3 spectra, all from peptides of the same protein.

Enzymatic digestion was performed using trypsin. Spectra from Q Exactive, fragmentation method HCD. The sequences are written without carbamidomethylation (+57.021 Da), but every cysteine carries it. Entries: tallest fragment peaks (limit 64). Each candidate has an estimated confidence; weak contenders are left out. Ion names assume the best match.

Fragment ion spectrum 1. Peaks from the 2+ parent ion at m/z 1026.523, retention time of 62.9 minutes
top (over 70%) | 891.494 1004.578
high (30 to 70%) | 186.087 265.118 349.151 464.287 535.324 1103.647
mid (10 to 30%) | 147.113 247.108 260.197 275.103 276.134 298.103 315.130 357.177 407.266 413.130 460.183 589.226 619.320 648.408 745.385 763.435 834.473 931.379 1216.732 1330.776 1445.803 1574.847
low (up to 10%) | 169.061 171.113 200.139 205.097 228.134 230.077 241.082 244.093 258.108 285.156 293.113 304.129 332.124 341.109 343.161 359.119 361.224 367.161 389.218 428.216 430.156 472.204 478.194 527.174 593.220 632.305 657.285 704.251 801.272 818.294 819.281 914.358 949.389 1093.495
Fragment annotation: 1004.578 is y10, 891.494 is y9, 1103.647 is y11, 464.287 is y4, 186.087 is int(GQ), 535.324 is y5, 349.151 is int(YGQ), 265.118 is a2, 931.379 is b8-18, 648.408 is y6, 275.103 is b2-18, 260.197 is y2, 460.183 is b4-18, 1216.732 is y12, 1445.803 is y14, 763.435 is y7, 589.226 is b5-18, 357.177 is int(LGAN(+0.98)), 1574.847 is y15, 1330.776 is y13, 147.113 is y1, 276.134 is int(AGF), 315.130 is int(GQE), 834.473 is y8, 407.266 is y3, 819.281 is b7-17, 478.194 is b4, 293.113 is b2, 332.124 is b3-18, 258.108 is int(QE), 343.161 is int(DNL), 228.134 is int(NL), 949.389 is b8, 359.119 is int(EDN), 472.204 is int(EDNL), 244.093 is int(GAN(+0.98)), 341.109 is int(EDN-18), 430.156 is int(GQED), 205.097 is int(GF), 818.294 is b7-18, 389.218 is int(IAGF), 200.139 is int(NL-28), 704.251 is b6-18, 171.113 is int(LG), 230.077 is int(DN)
Rank 1: EYGQEDNLVLGAN(+0.98)IAGFLK [confident, 99%]

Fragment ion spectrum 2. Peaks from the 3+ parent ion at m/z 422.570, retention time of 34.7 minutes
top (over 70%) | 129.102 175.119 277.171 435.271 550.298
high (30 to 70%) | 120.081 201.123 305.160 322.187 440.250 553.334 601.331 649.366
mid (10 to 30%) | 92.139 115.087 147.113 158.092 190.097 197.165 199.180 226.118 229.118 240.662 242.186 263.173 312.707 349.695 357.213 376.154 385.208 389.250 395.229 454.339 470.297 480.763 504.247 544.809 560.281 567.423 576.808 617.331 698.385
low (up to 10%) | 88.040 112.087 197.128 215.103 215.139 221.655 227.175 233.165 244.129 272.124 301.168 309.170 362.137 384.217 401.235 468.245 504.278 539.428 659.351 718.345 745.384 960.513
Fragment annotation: 550.298 is y4, 435.271 is y3, 175.119 is y1, 322.187 is y2, 649.366 is y5, 120.081 is immonium F, 201.123 is int(DI-28), 553.334 is b5-64, 305.160 is y2-17, 544.809 is y9-64^2, 357.213 is b3, 617.331 is b5, 470.297 is b4, 349.695 is b6-18^2, 158.092 is y1-17, 576.808 is y9^2, 242.186 is b2, 229.118 is int(DI), 376.154 is int(DIM(+15.99)), 504.247 is y8-17^2, 698.385 is b6-18, 309.170 is b5^2, 401.235 is p-64^3, 362.137 is int(M(+15.99)VN(+0.98)), 88.040 is immonium D, 960.513 is y8-64, 244.129 is int(KD), 215.103 is int(VN(+0.98)), 112.087 is immonium R-17
Rank 1: LKDIM(+15.99)VN(+0.98)IFR [confident, 99%]

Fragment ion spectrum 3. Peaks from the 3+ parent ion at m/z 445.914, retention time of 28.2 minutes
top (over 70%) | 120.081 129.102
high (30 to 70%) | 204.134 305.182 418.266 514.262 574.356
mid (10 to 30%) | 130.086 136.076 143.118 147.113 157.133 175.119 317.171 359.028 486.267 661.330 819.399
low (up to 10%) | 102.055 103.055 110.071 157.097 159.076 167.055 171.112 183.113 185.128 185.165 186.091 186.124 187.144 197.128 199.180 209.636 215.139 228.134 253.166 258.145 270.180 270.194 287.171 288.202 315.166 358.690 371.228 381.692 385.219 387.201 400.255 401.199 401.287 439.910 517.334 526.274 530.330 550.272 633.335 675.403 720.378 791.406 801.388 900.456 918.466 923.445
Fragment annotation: 120.081 is immonium F, 129.102 is y1-18, 305.182 is y3, 514.262 is b4, 204.134 is y2, 418.266 is y4, 574.356 is y6, 661.330 is b5, 147.113 is y1, 819.399 is b7, 130.086 is y1-17, 486.267 is a4, 675.403 is y7, 102.055 is immonium E, 186.124 is y2-18, 633.335 is a5, 517.334 is y5, 385.219 is b3, 801.388 is b7-18, 215.139 is int(LT), 253.166 is b2-17, 157.097 is int(GV), 401.199 is b7-18^2, 159.076 is int(TG), 400.255 is y4-18, 187.144 is int(LT-28), 258.145 is int(TGV), 439.910 is p-18^3, 900.456 is b8-18, 287.171 is y3-18, 270.180 is int(GVL), 197.128 is int(LT-18), 381.692 is b6^2, 371.228 is int(TGVL), 791.406 is a7, 918.466 is b8, 270.194 is b2, 209.636 is y4^2
Rank 1: IRN(+0.98)EFTGVLTGK [confident, 99%]

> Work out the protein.
Glutamate dehydrogenase (Cthe_0374, A3DCD3, Acetivibrio thermocellus).

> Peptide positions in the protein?
IRNEFTGVLTGK (183-194), LKDIMVNIFR (399-408), EYGQEDNLVLGANIAGFLK (416-434).

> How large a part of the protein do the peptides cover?
Coverage: 41 of 444 residues, 9%.